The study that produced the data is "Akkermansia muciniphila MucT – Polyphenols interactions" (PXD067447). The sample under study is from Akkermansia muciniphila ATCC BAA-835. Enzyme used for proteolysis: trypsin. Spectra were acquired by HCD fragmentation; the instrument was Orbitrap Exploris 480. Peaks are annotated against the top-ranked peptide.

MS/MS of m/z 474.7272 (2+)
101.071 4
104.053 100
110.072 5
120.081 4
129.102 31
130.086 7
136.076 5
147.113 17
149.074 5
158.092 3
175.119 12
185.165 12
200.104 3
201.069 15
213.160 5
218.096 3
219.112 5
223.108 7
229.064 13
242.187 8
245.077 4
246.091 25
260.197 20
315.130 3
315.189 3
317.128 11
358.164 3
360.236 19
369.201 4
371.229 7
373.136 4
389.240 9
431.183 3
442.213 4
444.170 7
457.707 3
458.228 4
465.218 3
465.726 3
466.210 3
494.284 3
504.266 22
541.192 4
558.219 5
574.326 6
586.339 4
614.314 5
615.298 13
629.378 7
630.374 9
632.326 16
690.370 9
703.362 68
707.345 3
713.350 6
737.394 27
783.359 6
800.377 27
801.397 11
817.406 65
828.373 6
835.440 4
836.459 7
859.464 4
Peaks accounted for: [(147.11, "y1 +K"), (260.20, "y2 +L"), (389.24, "y3 +E"), (504.27, "y4 +D"), (632.33, "y5 +Q"), (703.36, "y6 +A"), (817.41, "y7 +N"), (246.09, "b2 +MN"), (317.13, "b3 +A"), (129.10, "y1-H2O"), (130.09, "y1-NH3"), (242.19, "y2-H2O"), (371.23, "y3-H2O"), (614.31, "y5-H2O"), (615.30, "y5-NH3"), (800.38, "y7-NH3"), (229.06, "b2-NH3"), (218.10, "a2"), (465.73, "p-H2O++"), (466.21, "p-NH3++"), (200.10, "int. AQ"), (245.08, "int. DE"), (315.13, "int. AQD"), (358.16, "int. DEL"), (373.14, "int. QDE"), (444.17, "int. AQDE"), (101.07, "Imm-Q"), (104.05, "Imm-M")]
Hits: {"MNAQDELK": "99%"}
Bond coverage: 7 of 7
Order not fixed by the main ion series: none